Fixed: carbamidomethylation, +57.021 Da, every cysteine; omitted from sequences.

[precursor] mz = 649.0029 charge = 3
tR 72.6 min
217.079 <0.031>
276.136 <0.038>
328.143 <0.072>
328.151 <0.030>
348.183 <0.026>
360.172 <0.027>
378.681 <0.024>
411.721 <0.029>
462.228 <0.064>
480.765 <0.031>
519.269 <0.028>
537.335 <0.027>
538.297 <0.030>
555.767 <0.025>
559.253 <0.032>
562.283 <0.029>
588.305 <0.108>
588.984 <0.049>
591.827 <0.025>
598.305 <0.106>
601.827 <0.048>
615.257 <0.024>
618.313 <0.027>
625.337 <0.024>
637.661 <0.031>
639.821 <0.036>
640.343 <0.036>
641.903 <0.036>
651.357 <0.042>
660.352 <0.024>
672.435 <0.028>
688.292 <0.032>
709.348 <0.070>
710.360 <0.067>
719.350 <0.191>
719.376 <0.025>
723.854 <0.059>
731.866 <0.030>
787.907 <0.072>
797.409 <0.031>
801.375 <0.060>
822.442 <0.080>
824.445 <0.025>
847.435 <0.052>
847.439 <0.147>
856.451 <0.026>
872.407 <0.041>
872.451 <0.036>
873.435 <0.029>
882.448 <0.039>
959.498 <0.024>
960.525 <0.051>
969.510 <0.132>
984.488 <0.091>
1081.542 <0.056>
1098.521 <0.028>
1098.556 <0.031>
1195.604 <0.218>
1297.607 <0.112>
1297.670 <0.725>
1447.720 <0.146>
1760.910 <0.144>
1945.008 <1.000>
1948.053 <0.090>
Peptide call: AIWKEDELLKAWESAR [90%]
PTMs: none; Chemical formula: C89H137N23O26; Calculated mass: 1944.0105 Da; Precursor error: -12.1 ppm; Cleavages seen: 9 of 15; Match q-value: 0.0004; Neutral mass: 1943.987 Da
Ions assigned:
m/z 462.228: y4
m/z 719.350: y6
m/z 360.172: y6++
m/z 847.439: y7
m/z 960.525: y8
m/z 480.765: y8++
m/z 601.827: y10++
m/z 723.854: y12++
m/z 787.907: y13++
m/z 1760.910: y14
m/z 872.407: b7
m/z 872.451: y14-NH3++
m/z 1081.542: b9-NH3
m/z 1945.008: precursor

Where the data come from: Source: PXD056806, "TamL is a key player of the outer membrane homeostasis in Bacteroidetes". Derived from Flavobacterium johnsoniae. The sample: medium: CYE medium. The digesting enzyme was trypsin. The measurements were made on timsTOF Pro.